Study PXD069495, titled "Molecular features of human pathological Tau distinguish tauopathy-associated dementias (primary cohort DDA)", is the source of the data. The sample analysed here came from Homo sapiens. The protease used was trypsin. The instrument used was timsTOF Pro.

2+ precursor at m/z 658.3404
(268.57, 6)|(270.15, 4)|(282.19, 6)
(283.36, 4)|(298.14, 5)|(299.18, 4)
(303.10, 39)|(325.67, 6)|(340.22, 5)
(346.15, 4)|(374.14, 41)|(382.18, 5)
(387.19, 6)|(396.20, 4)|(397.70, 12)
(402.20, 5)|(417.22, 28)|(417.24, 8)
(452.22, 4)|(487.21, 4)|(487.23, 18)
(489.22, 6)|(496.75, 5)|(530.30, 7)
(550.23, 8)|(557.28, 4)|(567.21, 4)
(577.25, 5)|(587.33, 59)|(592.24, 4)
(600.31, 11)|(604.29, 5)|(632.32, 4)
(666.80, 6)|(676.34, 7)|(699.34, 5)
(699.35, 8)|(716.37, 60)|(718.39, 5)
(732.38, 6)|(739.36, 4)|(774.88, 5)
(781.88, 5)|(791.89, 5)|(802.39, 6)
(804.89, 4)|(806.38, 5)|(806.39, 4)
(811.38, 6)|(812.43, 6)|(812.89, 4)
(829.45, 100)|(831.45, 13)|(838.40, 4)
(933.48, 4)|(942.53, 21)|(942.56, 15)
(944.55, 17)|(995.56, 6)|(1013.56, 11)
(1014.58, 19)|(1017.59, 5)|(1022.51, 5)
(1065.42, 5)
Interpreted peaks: 303.10 is b2, 346.15 is a3, 374.14 is b3, 417.22 is y3, 487.23 is b4, 530.30 is y4, 587.33 is y5, 600.31 is b5, 699.34 is y6-NH3, 716.37 is y6, 812.43 is y7-NH3, 829.45 is y7, 942.53 is y8, 995.56 is y9-H2O, 1013.56 is y9
Peptide: [Acetyl]-MEALLEGIQNR (99%)
Modified residues: acetylation on the N-terminus
Theoretical neutral mass: 1314.6602 Da
Precursor error: +4.6 ppm
Explained intensity: 58%
Cleavages seen: 7 of 10
Protein's organism: Homo sapiens
Order taken from the database: M1-E2, Q9-R11